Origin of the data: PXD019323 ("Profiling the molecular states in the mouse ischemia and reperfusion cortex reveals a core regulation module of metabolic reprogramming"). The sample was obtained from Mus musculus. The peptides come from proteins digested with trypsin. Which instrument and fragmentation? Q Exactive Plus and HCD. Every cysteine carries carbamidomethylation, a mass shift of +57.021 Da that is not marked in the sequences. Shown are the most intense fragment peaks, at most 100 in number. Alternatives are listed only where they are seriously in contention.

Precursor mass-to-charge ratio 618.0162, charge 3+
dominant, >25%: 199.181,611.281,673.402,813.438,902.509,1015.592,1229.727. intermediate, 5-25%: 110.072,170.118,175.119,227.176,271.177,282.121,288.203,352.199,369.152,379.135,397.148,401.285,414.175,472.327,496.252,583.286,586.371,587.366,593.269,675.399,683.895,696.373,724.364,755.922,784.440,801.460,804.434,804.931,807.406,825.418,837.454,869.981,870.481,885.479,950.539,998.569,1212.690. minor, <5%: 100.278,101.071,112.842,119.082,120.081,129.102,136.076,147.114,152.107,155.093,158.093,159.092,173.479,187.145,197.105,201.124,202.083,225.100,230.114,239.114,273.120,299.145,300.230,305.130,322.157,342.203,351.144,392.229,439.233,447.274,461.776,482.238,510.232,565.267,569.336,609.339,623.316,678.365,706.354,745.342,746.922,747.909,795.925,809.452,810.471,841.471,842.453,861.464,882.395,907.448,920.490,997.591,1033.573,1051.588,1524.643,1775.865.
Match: LIDGSHK[hydroxyisobutyryl]ITQSNAILR (90%)
Mods: hydroxyisobutyrylation on K7
Elemental formula: C80H138N24O26
Precursor mass error: +2.9 ppm
Bond coverage: 14 of 15
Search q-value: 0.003
Precursor neutral mass: 1851.027 Da
Cleavage: one end was not made by the enzyme
Fragment assignments:
Q immonium: 101.07
H immonium: 110.07
y1-NH3: 158.09
y1: 175.12
SH-CO internal: 197.11
a2: 199.18
SN internal: 202.08
SH internal: 225.10
b2: 227.18
TQ internal: 230.11
y2-NH3: 271.18
SNA internal: 273.12
GSH internal: 282.12
y2: 288.20
b3: 342.20
HK[hydroxyisobutyryl] internal: 352.20
y7-H2O++: 392.23
DGSH internal: 397.15
y3: 401.29
SHK[hydroxyisobutyryl] internal: 439.23
y4: 472.33
GSHK[hydroxyisobutyryl] internal: 496.25
y5-NH3: 569.34
y5: 586.37
b6: 623.32
y6: 673.40
y11++: 683.90
y13-H2O++: 746.92
y13++: 755.92
y7-NH3: 784.44
y7: 801.46
y14-H2O++: 804.43
y14-NH3++: 804.93
a7: 809.45
y14++: 813.44
b7: 837.45
y15-NH3++: 861.46
y15++: 869.98
y15++ iso1: 870.48
y8-NH3: 885.48
y8: 902.51
b8: 950.54
y9-H2O: 997.59
y9-NH3: 998.57
y9: 1015.59
b9-H2O: 1033.57
b9: 1051.59
y10-NH3: 1212.69
y10: 1229.73